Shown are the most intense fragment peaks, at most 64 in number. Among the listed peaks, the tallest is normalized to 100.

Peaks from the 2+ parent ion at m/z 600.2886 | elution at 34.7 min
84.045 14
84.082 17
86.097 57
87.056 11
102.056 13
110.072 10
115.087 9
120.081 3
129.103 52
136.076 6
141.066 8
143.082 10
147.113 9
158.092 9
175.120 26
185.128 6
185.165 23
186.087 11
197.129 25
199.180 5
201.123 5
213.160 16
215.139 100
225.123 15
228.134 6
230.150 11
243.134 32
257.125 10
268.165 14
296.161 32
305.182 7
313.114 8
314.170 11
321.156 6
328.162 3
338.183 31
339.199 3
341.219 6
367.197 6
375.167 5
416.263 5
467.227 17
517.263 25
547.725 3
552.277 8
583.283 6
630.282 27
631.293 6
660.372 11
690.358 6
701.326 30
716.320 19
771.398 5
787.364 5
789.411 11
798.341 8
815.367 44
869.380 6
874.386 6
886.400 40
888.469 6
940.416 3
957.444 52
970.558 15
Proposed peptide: ELAANAYEYR
Estimated probability: 0.99
Also possible: none
Modifications: none | Intensity explained: 66% | Cleavages seen: 8 of 9 | Protein's organism: Paracoccus denitrificans | Order taken from the database: E1-L2
Fragment assignments:
84.045 14 imm E-H2O
84.082 17 ?
86.097 57 imm L/I
87.056 11 imm N
102.056 13 a1
110.072 10 ?
115.087 9 AA-CO internal
120.081 3 ?
129.103 52 ?
136.076 6 imm Y
141.066 8 ?
143.082 10 AA internal
147.113 9 ?
158.092 9 y1-NH3
175.120 26 y1
185.128 6 LA internal
185.165 23 ?
186.087 11 AN internal
197.129 25 ?
199.180 5 ?
201.123 5 ?
213.160 16 ?
215.139 100 a2
225.123 15 b2-H2O
228.134 6 ?
230.150 11 ?
243.134 32 b2
257.125 10 AAN internal
268.165 14 ?
296.161 32 b3-H2O
305.182 7 ?
313.114 8 ?
314.170 11 b3
321.156 6 y2-NH3
328.162 3 AANA internal
338.183 31 y2
339.199 3 ?
341.219 6 ?
367.197 6 b4-H2O
375.167 5 ?
416.263 5 ?
467.227 17 y3
517.263 25 ?
547.725 3 ?
552.277 8 b6-H2O
583.283 6 ?
630.282 27 y4
631.293 6 ?
660.372 11 ?
690.358 6 ?
701.326 30 y5
716.320 19 b7-NH3
771.398 5 ?
787.364 5 ?
789.411 11 ?
798.341 8 y6-NH3
815.367 44 y6
869.380 6 y7-NH3
874.386 6 ?
886.400 40 y7
888.469 6 ?
940.416 3 y8-NH3
957.444 52 y8
970.558 15 ?

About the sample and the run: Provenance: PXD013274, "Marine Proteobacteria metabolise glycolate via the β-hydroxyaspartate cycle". Biological source: Paracoccus denitrificans PD1222. Sample details: strain: PD1222; material: cells; time: mid-exponential phase; extract: SDS lysate, tryptic peptides (SP3). Protease for the digest: trypsin. The mass spectrometer was Q Exactive.